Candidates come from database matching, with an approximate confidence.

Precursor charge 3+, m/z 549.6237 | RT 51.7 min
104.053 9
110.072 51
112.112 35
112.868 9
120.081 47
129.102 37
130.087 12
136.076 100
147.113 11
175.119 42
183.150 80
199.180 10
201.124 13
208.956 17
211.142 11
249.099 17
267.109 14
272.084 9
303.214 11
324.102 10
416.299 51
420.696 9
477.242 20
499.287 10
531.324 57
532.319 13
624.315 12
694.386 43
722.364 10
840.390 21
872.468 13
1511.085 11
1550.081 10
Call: (+26)-ALEHFTDLYDIKR, 85%
Cleavages seen: 9 of 12; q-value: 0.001; Residues the ladder does not order: A1-L2, E3-H4, T6-D7
Peaks accounted for:
| m/z | ion |
|---|---|
| 110.072 | H immonium |
| 120.081 | F immonium |
| 136.076 | Y immonium |
| 175.119 | y(1) |
| 183.150 | a(2) |
| 211.142 | b(2) |
| 249.099 | internal EH-H2O |
| 267.109 | internal EH |
| 303.214 | y(2) |
| 416.299 | y(3) |
| 420.696 | b(7) 2+ |
| 477.242 | b(4) |
| 531.324 | y(4) |
| 624.315 | b(5) |
| 694.386 | y(5) |
| 840.390 | b(7) |

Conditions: Species sampled: Homo sapiens. Recorded for this sample: run type: fraction series; material: kidney cortex biopsy, pooled; fraction: gel slice 05. The enzyme used for digestion was trypsin. Spectra were acquired on Q Exactive HF.